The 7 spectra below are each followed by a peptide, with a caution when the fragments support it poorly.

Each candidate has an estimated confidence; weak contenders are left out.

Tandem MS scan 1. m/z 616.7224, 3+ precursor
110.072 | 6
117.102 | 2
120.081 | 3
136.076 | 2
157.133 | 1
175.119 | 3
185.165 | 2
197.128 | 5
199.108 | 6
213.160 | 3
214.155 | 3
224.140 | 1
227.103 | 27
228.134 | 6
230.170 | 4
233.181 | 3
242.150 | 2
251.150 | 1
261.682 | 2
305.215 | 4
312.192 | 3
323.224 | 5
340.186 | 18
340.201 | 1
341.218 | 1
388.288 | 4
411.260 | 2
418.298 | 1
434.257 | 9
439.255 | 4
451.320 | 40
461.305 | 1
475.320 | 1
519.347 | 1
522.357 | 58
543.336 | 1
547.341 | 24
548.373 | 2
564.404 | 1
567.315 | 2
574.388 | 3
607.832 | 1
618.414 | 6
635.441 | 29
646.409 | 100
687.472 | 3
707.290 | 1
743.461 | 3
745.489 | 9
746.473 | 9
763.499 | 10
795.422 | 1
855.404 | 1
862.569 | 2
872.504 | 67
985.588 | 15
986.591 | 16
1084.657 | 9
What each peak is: 451.320 (y1 +K[TMTpro]), 522.357 (y2 +A), 261.682 (y2++), 635.441 (y3 +L), 763.499 (y4 +Q), 862.569 (y5 +V), 434.257 (b1 +[TMTpro]-E), 547.341 (b2 +L), 646.409 (b3 +V), 743.461 (b4 +P), 872.504 (b5 +E), 985.588 (b6 +L), 1084.657 (b7 +V), 745.489 (y4-H2O), 746.473 (y4-NH3), 519.347 (a2), 618.414 (a3), 185.165 (internal-LV-CO), 197.128 (internal-VP), 199.108 (internal-PE-CO), 213.160 (internal-LV), 214.155 (internal-QL-CO), 227.103 (internal-PE), 228.134 (internal-VQ), 242.150 (internal-QL), 340.186 (internal-PEL), 341.218 (internal-LVQ), 439.255 (internal-LVPE), 567.315 (internal-PELVQ), 305.215 (cleaved tag), 986.591 (b6 13C)
Assignment: [TMTpro]-ELVPELVQLAK[TMTpro] isolated at M+1
Assignment confidence: confident
Mods: a TMTpro tag on the N-terminus and a TMTpro tag on K11
Chemical formula: C73[13C]14H149N15[15N]4O23
Backbone bonds with an ion: 10 of 10
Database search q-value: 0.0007
Organism: Python bivittatus

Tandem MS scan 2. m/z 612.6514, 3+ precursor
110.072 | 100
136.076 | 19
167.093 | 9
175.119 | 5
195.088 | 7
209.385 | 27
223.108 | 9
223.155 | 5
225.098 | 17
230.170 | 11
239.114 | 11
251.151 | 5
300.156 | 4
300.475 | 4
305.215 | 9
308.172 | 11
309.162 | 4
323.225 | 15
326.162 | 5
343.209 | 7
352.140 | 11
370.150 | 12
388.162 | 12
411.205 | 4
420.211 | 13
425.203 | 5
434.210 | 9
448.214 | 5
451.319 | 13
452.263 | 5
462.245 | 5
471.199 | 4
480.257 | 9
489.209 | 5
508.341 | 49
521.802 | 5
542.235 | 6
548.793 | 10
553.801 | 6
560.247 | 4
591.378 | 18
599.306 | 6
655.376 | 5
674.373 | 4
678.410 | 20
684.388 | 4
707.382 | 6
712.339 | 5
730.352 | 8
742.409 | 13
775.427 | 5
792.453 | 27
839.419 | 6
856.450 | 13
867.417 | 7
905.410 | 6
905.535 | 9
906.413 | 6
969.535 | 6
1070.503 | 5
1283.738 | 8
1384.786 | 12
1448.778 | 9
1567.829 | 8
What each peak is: 451.319 (y1 +K[TMTpro]), 508.341 (y2 +G), 655.376 (y3 +M[Oxidation]), 742.409 (y4 +S), 856.450 (y5 +N), 969.535 (y6 +L), 553.801 (y7++ +H), 674.373 (y10++ +ALG), 1448.778 (y11 +T), 388.162 (b3 +YSH), 489.209 (b4 +T), 560.247 (b5 +A), 730.352 (b7 +LG), 867.417 (b8 +H), 434.210 (b8++), 591.378 (y3-CH4SO), 678.410 (y4-CH4SO), 792.453 (y5-CH4SO), 839.419 (y5-NH3), 905.535 (y6-CH4SO), 521.802 (y7-CH4SO++), 1283.738 (y10-CH4SO), 1384.786 (y11-CH4SO), 1567.829 (y12-H2O), 370.150 (b3-H2O), 471.199 (b4-H2O), 542.235 (b5-H2O), 712.339 (b7-H2O), 425.203 (b8-H2O++), 223.108 (a2), 167.093 (internal-GH-CO), 195.088 (internal-GH), 223.155 (internal-HL-CO), 225.098 (internal-SH), 239.114 (internal-HT), 251.151 (internal-HL), 308.172 (internal-LGH), 110.072 (H immonium), 136.076 (Y immonium), 305.215 (cleaved tag)
Assignment: YSHTALGHLNSM[Oxidation]GK[TMTpro]
Assignment confidence: confident
Mods: oxidation on M12 and a TMTpro tag on K14
Chemical formula: C73[13C]7H127N21[15N]2O24S
Backbone bonds with an ion: 10 of 13
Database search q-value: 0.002
Organism: Python bivittatus

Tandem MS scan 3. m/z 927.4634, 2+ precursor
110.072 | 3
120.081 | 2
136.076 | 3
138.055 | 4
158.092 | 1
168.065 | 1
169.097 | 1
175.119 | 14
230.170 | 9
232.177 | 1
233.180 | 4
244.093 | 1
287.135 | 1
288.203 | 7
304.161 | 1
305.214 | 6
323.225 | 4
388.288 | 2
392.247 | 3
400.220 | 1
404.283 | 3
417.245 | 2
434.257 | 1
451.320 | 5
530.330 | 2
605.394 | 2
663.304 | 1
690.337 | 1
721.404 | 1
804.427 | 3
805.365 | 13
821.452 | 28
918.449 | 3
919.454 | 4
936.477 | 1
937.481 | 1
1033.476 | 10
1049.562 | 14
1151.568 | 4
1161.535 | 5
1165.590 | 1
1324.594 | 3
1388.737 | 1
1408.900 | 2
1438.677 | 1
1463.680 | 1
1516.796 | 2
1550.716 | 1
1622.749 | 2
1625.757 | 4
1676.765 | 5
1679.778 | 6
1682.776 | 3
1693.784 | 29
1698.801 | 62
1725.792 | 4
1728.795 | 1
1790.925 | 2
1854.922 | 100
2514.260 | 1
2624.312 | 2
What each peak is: 175.119 (y1 +R), 304.161 (y2 +E), 417.245 (y3 +L), 530.330 (y4 +I), 821.452 (y6 +QY), 936.477 (y7 +D), 1049.562 (y8 +I), 392.247 (b1 +[TMTpro]-S), 690.337 (b5), 805.365 (b6 +D), 918.449 (b7 +I), 1033.476 (b8 +D), 1161.535 (b9 +Q), 1324.594 (b10 +Y), 158.092 (y1-NH3), 287.135 (y2-NH3), 400.220 (y3-NH3), 804.427 (y6-NH3), 919.454 (y7-NH3), 136.076 (Y immonium), 305.214 (cleaved tag)
Assignment: [TMTpro]-SD[Dehydrated]GGSDIDQYILER
Assignment confidence: doubtful
Also possible: [TMTpro]-SDGGS[Dehydrated]DIDQYILER - doubtful; [TMTpro]-SDGGSD[Dehydrated]IDQYILER - doubtful
Organism: Python bivittatus

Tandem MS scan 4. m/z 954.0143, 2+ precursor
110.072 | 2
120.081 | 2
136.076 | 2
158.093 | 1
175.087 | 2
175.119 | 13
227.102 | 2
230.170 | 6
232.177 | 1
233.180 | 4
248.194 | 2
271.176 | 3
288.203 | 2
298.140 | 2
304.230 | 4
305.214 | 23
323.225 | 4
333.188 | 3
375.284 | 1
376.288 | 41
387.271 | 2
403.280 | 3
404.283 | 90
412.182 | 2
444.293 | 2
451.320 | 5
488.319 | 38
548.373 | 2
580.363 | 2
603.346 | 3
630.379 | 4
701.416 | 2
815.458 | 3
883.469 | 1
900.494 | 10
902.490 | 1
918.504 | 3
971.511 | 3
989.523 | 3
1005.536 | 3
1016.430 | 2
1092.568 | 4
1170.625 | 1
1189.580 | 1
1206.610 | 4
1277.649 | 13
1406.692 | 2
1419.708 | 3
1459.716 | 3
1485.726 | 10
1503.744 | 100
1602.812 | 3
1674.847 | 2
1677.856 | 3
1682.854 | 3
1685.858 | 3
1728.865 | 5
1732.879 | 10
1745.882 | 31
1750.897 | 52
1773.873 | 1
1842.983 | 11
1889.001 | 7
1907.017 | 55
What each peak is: 175.119 (y1 +R), 288.203 (y2 +I), 387.271 (y3 +V), 488.319 (y4 +T), 603.346 (y5 +D), 918.504 (y7 +W[Oxidation]L), 1005.536 (y8 +S), 1092.568 (y9 +S), 1206.610 (y10 +N), 1277.649 (y11 +A), 1406.692 (y12 +E), 1503.744 (y13 +P), 404.283 (b1 +[TMTpro]-V), 630.379 (b3 +PE), 701.416 (b4 +A), 815.458 (b5 +N), 902.490 (b6 +S), 989.523 (b7 +S), 1419.708 (b10 +W[Oxidation]LD), 158.093 (y1-NH3), 271.176 (y2-NH3), 900.494 (y7-H2O), 1189.580 (y10-NH3), 1485.726 (y13-H2O), 971.511 (b7-H2O), 376.288 (a1), 1907.017 (prec), 227.102 (internal-PE), 298.140 (internal-PEA), 412.182 (internal-PEAN), 305.214 (cleaved tag)
Assignment: [TMTpro]-VPEANSSW[Oxidation]LDTVIR
Assignment confidence: leaning

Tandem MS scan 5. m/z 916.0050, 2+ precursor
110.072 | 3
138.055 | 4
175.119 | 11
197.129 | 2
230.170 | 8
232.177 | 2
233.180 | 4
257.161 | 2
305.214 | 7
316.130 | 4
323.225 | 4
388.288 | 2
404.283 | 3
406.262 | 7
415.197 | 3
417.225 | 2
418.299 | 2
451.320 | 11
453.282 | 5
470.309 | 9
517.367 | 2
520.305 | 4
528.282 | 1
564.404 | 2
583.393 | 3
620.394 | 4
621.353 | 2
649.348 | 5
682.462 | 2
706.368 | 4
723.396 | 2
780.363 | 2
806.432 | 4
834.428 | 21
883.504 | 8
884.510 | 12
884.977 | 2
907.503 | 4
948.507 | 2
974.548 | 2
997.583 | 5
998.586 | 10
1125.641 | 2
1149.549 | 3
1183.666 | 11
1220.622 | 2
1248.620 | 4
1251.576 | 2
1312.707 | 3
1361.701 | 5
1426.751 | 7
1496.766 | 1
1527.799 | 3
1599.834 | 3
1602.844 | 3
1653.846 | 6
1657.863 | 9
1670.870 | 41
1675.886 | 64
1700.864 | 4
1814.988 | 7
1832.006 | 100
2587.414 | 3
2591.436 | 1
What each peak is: 175.119 (y1 +R), 470.309 (y4 +PVV), 583.393 (y5 +L), 682.462 (y6 +V), 997.583 (y8 +PW[Dioxidation]), 1125.641 (y9 +Q), 406.262 (b1 +[TMTpro]-T), 520.305 (b2 +N), 649.348 (b3 +E), 706.368 (b4 +G), 834.428 (b5 +Q), 1149.549 (b7 +PW[Dioxidation]), 1248.620 (b8 +V), 1361.701 (b9 +L), 257.161 (y2-NH3), 453.282 (y4-NH3), 883.504 (y7-NH3), 621.353 (a3), 806.432 (a5), 1220.622 (a8), 415.197 (internal-PW[Dioxidation]V), 528.282 (internal-PW[Dioxidation]VL), 305.214 (cleaved tag)
Assignment: [TMTpro]-TNEGQPW[Dioxidation]VLPVVR
Assignment confidence: fairly confident
Mods: a TMTpro tag on the N-terminus and dioxidation on W7
Chemical formula: C76[13C]7H132N20[15N]2O24
Backbone bonds with an ion: 9 of 12
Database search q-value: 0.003
Organism: Python bivittatus

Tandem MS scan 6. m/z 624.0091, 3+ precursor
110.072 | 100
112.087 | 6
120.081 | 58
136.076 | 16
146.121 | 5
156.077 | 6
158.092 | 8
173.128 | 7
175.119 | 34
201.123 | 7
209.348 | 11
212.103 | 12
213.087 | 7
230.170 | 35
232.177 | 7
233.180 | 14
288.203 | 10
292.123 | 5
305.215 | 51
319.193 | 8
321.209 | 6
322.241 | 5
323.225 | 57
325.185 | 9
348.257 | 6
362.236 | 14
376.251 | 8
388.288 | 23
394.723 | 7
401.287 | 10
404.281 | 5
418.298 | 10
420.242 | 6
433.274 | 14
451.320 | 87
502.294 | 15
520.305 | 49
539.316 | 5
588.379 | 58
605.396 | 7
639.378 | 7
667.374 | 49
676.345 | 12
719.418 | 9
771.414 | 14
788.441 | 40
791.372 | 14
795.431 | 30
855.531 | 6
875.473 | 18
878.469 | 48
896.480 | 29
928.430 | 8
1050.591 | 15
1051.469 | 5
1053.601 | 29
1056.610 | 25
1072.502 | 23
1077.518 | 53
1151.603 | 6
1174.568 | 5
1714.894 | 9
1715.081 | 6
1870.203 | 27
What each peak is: 451.320 (y1 +K[TMTpro]), 588.379 (y2 +H), 719.418 (y3 +M), 788.441 (y4 +S[Dehydrated]), 394.723 (y4++), 875.473 (y5 +S), 362.236 (b1 +[TMTpro]-G), 433.274 (b2 +A), 520.305 (b3 +S), 667.374 (b4 +F), 795.431 (b5 +Q), 896.480 (b6 +T), 1151.603 (b9 +VSS[Dehydrated]), 771.414 (y4-NH3), 502.294 (b3-H2O), 878.469 (b6-H2O), 639.378 (a4), 173.128 (internal-TV-CO), 201.123 (internal-TV), 110.072 (H immonium), 120.081 (F immonium), 305.215 (cleaved tag)
Assignment: [TMTpro]-GASFQTVSS[Dehydrated]MHK[TMTpro]
Assignment confidence: fairly confident
Mods: a TMTpro tag on the N-terminus, dehydration on S9 and a TMTpro tag on K12
Chemical formula: C70[13C]14H134N18[15N]4O23S
Backbone bonds with an ion: 11 of 11
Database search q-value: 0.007
Organism: Python bivittatus

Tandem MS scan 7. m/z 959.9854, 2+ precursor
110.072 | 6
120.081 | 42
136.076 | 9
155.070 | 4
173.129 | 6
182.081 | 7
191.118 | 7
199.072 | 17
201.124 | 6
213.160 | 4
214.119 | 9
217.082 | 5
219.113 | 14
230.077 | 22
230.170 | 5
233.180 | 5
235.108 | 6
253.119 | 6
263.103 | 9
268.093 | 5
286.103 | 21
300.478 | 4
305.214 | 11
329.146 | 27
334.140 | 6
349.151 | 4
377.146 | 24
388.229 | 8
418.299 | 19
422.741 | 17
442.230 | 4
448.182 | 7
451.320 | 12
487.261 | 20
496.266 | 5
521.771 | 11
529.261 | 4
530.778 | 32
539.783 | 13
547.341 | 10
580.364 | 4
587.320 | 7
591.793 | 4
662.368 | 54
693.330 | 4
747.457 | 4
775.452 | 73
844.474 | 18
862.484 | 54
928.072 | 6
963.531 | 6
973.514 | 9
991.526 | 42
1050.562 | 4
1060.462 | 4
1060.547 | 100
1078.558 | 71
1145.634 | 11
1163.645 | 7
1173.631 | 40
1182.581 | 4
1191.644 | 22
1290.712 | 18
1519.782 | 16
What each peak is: 182.081 (y1 +Y), 253.119 (y2 +A), 418.299 (b1 +[TMTpro]-L), 547.341 (b2 +E), 662.368 (b3 +D), 775.452 (b4 +L), 862.484 (b5 +S), 991.526 (b6 +E), 1078.558 (b7 +S), 1191.644 (b8 +I), 1290.712 (b9 +V), 1519.782 (b11 +ND), 235.108 (y2-H2O), 844.474 (b5-H2O), 973.514 (b6-H2O), 1060.547 (b7-H2O), 1173.631 (b8-H2O), 747.457 (a4), 963.531 (a6), 1050.562 (a7), 1163.645 (a8), 173.129 (internal-LS-CO), 191.118 (internal-FA-CO), 199.072 (internal-SE-H2O), 201.124 (internal-LS), 213.160 (internal-IV), 214.119 (internal-VN), 217.082 (internal-SE), 219.113 (internal-FA), 230.077 (internal-ND), 263.103 (internal-DF), 329.146 (internal-VND), 334.140 (internal-DFA), 377.146 (internal-NDF), 442.230 (internal-IVND), 448.182 (internal-NDFA), 120.081 (F immonium), 136.076 (Y immonium), 305.214 (cleaved tag)
Assignment: [TMTpro]-LEDLSESIVNDFAY
Assignment confidence: confident
Mods: a TMTpro tag on the N-terminus
Chemical formula: C80[13C]7H132N16[15N]2O30
Backbone bonds with an ion: 12 of 13
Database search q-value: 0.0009
Organism: Python bivittatus

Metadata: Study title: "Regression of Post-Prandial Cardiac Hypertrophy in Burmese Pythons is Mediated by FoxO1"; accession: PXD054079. Origin (species): Python bivittatus. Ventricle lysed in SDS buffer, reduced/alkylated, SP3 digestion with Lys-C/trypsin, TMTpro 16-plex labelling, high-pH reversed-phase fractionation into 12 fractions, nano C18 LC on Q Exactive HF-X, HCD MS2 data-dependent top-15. Protease for the digest: trypsin. Instrument of acquisition: Q Exactive HF-X. Fragment peaks have been charge-reduced to 1+ wherever their charge could be determined.